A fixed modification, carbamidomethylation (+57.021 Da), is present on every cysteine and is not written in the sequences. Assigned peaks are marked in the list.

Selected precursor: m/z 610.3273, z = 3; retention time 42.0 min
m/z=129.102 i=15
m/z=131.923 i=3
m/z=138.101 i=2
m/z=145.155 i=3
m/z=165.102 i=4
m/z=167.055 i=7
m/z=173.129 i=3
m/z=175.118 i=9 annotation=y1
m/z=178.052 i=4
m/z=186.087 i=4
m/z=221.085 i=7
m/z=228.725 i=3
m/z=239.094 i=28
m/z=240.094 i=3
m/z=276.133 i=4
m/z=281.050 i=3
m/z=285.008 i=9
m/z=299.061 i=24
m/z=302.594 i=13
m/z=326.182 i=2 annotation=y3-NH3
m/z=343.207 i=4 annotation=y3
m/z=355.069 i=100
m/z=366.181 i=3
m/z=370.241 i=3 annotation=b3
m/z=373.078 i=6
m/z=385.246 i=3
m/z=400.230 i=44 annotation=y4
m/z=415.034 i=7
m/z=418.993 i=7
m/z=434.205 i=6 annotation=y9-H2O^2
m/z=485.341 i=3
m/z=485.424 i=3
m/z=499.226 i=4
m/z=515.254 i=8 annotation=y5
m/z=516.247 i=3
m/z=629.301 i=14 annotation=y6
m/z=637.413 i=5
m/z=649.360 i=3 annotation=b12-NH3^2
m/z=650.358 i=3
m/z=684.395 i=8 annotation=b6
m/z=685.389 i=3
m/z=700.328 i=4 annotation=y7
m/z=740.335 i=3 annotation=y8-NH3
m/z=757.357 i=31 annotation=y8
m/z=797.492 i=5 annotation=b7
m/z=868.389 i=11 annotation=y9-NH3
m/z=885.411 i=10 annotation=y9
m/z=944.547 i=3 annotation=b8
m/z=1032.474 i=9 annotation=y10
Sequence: IKQLNSLFQGANDGPAR - 99%
Modified residues: none | Calculated mass: 1827.9591 Da | Precursor mass error: +0.5 ppm | Bond coverage: 11 of 16 | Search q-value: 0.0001 | Species: Aspergillus brasiliensis

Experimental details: The sample is from Aspergillus brasiliensis CBS 101740. Recorded for this sample: strain: CBS 101740; material: conidia; treatment: untreated control; dose: 0 J/cm2. Enzyme: trypsin. Which instrument? Q Exactive HF.